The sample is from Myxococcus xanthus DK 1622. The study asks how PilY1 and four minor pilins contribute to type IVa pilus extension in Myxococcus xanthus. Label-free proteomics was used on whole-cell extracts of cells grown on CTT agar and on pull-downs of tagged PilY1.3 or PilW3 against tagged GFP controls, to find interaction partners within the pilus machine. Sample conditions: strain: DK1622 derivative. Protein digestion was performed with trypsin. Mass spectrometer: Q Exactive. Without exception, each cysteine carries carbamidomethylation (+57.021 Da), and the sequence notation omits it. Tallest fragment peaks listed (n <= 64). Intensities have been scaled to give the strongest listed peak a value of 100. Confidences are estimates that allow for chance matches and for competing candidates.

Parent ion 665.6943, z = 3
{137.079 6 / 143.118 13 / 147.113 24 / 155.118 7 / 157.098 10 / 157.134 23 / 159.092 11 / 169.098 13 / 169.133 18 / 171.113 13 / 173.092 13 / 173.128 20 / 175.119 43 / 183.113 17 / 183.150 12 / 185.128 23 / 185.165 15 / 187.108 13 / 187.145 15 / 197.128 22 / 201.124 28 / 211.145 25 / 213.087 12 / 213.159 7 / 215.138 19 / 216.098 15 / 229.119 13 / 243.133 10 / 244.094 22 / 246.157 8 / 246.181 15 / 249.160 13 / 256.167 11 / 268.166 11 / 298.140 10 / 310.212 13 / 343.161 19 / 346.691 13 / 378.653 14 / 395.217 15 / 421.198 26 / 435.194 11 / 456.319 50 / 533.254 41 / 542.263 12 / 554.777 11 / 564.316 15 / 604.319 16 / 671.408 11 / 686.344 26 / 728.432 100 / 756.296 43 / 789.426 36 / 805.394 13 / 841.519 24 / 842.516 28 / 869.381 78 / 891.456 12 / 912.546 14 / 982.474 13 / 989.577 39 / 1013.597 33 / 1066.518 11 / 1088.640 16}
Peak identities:
728.432 → y7
869.381 → b7
456.319 → y4
756.296 → b6
533.254 → b9-H2O 2+
1013.597 → y10
147.113 → y1
841.519 → y8
246.181 → y2
912.546 → y9
378.653 → b6 2+
982.474 → b8
310.212 → internal-PLV
542.263 → b9 2+
435.194 → b7 2+
671.408 → y6
Call: M[Oxidation]DIHENILTAIGNTPLVK
Certainty: 99%
Mods: oxidation on M1
Calculated mass: 1994.0507 Da
Precursor error: +5.2 ppm
Bond coverage: 10 of 17
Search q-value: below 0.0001